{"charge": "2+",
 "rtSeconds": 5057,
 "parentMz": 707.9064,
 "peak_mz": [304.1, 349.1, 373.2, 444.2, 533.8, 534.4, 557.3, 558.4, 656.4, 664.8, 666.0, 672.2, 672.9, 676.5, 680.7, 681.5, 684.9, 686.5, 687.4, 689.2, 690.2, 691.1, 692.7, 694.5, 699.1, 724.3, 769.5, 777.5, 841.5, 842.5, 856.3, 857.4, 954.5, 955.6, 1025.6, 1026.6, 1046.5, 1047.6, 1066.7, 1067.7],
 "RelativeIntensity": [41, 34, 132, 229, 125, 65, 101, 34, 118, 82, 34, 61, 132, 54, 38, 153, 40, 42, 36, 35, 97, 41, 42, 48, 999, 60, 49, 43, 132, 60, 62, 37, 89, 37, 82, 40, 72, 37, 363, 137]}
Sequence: (+57.02)-QYPISLVLAPTR
Assignment confidence: fair
Measured neutral mass: 1413.798 Da
Peak labels:
349.1 → b2
373.2 → y3
444.2 → y4
533.8 → y10^2
557.3 → y5
558.4 → y5 M+1
656.4 → y6
699.1 → parent-H2O^2
769.5 → y7
841.5 → b7-NH3
842.5 → b7-NH3 M+1
954.5 → b8-NH3
955.6 → b8-NH3 M+1
1025.6 → b9-NH3
1026.6 → b9-NH3 M+1
1066.7 → y10
1067.7 → y10 M+1

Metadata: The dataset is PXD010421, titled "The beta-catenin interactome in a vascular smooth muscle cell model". Organism(s): Rattus norvegicus. NP-40 lysates immunoprecipitated with anti-beta-catenin or rabbit serum on agarose beads, ammonium hydroxide elution, DTT/iodoacetamide, trypsin digestion; nanoLC C18 60 min gradient, Orbitrap Elite, CID MS/MS in ion trap. The sample: strain: A10 (ATCC CRL-1476); material: aortic vascular smooth muscle cells; medium: high glucose DMEM with 10% fetal bovine serum; treatment: rabbit serum control pull-down; extract: immunoprecipitate eluate. Proteolysis: trypsin. Peptides were fragmented with CID and the spectra were recorded on LTQ Orbitrap Elite. Fragment m/z values are accurate only to about 0.5.